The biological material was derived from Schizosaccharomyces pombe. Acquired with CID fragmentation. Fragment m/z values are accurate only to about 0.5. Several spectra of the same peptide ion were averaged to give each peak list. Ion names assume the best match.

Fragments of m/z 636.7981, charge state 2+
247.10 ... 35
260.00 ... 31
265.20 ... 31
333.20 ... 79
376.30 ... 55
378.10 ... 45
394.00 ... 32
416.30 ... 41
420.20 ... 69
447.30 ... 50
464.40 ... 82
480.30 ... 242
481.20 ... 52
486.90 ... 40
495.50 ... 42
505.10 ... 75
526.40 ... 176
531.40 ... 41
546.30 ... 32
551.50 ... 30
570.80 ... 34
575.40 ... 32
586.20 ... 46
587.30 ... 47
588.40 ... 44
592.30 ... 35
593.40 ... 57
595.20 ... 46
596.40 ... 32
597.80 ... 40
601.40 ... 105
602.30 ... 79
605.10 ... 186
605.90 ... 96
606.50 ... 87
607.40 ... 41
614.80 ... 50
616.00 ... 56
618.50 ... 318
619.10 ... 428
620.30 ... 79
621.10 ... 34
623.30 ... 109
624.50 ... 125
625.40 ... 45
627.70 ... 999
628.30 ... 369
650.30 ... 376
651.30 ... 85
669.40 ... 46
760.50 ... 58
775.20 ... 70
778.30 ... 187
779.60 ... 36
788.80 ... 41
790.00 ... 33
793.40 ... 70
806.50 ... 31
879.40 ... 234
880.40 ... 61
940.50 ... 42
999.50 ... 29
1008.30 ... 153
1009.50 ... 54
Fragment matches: 333.20 is y3, 480.30 is y4, 650.30 is y6, 778.30 is y7, 879.40 is y8, 1008.30 is y9, 265.20 is b2, 623.30 is b5, 793.40 is b7, 940.50 is b8, 247.10 is b2-18, 605.10 is b5-18, 627.70 is precursor-18(2+), 481.20 is y4 isotope, 605.90 is b5-18 isotope, 651.30 is y6 isotope, 880.40 is y8 isotope
Matches: {"YTETQGIM[Oxidation]SAR": 0.99}
Modifications: oxidation on M8 | Molecular formula: C52H85N15O20S | Calculated mass: 1271.5816 Da | Explained intensity: 47% | Taxon: Schizosaccharomyces pombe